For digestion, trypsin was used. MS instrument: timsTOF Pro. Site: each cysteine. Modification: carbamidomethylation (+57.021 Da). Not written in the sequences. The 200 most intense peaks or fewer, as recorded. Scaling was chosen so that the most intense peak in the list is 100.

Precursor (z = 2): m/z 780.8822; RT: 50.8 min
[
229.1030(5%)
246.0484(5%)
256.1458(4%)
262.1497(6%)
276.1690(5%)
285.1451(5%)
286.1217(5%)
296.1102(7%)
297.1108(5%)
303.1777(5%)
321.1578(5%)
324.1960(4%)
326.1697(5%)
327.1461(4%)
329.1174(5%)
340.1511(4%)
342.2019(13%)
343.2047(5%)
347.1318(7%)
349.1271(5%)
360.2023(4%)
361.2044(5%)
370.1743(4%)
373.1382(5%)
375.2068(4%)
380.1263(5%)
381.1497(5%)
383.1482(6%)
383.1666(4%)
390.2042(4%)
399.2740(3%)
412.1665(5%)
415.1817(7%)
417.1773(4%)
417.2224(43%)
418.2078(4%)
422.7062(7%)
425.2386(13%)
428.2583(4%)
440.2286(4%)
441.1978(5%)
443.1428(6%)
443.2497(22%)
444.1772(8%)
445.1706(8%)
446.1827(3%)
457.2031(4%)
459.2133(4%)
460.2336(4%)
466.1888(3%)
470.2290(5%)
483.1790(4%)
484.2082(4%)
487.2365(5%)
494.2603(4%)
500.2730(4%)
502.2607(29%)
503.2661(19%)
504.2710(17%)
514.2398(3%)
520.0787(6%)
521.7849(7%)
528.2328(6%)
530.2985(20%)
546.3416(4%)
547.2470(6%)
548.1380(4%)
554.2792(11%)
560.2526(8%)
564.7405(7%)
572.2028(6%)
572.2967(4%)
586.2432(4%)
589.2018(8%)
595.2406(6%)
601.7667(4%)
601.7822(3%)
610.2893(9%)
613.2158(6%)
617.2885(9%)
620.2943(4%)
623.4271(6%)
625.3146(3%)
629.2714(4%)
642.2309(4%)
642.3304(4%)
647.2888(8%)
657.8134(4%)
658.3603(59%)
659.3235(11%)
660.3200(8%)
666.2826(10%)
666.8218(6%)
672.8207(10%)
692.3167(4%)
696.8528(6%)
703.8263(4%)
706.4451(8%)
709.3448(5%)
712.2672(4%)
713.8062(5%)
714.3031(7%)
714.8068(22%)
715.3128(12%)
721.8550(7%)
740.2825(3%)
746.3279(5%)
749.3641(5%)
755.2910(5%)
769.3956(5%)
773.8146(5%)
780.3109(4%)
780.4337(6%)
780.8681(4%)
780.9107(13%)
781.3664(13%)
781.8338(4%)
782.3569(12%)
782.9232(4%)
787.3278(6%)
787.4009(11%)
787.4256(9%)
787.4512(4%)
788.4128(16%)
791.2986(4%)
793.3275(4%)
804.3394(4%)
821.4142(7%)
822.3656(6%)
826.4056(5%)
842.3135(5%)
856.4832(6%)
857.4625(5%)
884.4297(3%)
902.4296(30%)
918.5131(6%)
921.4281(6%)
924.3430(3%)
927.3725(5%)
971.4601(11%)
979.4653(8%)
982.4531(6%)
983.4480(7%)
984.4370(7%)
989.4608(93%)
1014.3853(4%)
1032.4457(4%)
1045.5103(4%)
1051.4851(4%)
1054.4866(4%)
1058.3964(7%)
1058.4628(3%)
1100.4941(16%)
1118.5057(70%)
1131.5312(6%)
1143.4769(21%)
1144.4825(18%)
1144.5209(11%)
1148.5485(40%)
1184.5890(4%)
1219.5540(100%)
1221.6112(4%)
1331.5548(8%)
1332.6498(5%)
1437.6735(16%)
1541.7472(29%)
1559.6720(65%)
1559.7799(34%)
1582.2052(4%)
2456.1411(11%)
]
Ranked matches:
1) DILTESDEQLGGQR (99%)
PTMs: none
Error: +4.6 ppm
Explained intensity: 36%
Bond coverage: 11 of 13
Protein: Complement C1q subcomponent subunit B-like (c1qb, A0A8D0AH35)
Protein positions: 131-144
Observed mass: 1559.750 Da
Ion assignments:
* 303.1777 = y2
* 324.1960 = b3-H2O
* 342.2019 = b3
* 343.2047 = b3 iso1
* 360.2023 = y3
* 417.2224 = y4
* 425.2386 = b4-H2O
* 443.2497 = b4
* 530.2985 = y5
* 554.2792 = b5-H2O
* 572.2967 = b5
* 601.7667 = y11-NH3(2+)
* 610.2893 = y11(2+)
* 657.8134 = y12-H2O(2+)
* 658.3603 = y6
* 659.3235 = b6
* 666.8218 = y12(2+)
* 769.3956 = y7-H2O
* 787.4009 = y7
* 884.4297 = y8-H2O
* 902.4296 = y8
* 971.4601 = y9-H2O
* 989.4608 = y9
* 1100.4941 = y10-H2O
* 1118.5057 = y10
* 1144.5209 = b10
* 1219.5540 = y11
* 1332.6498 = y12